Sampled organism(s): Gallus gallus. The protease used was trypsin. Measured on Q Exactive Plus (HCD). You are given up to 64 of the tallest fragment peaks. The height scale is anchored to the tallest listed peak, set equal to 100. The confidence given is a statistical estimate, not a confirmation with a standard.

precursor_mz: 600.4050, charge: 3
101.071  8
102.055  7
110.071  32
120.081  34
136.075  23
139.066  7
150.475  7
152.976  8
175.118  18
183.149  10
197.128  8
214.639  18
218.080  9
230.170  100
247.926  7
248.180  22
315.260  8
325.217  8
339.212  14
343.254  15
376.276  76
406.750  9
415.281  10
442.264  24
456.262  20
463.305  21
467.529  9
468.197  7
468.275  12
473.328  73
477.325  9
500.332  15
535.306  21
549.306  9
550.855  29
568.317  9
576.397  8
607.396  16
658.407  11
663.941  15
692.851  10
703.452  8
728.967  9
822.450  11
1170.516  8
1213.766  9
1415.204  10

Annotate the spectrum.
cleaved tag (230.170) | y_1 (376.276) | y_2 (473.328) | b_6^2 (550.855) | b_4-NH3^2 (463.305) | b_7^2 (607.396) | b_5^2 (500.332) | b_8^2 (663.941) | b_1 (343.254) | b_3^2 (415.281) | b_9-H2O^2 (703.452) | a_1 (315.260) | imm E (102.055)

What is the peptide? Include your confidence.
* (tmt)-IK(tmt)ELGTLIPK(tmt) - 99%

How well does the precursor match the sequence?
Referenced to the computed m/z of 600.4040, the error is +1.7 ppm.

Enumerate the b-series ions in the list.
b1, b3, b5, b6, b7 and b8.

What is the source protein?
Transcription factor EC (TFEC, Q5XFQ6), residues 189 to 198 (not unique: other genes encoding it, 2).

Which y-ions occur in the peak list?
y1 and y2.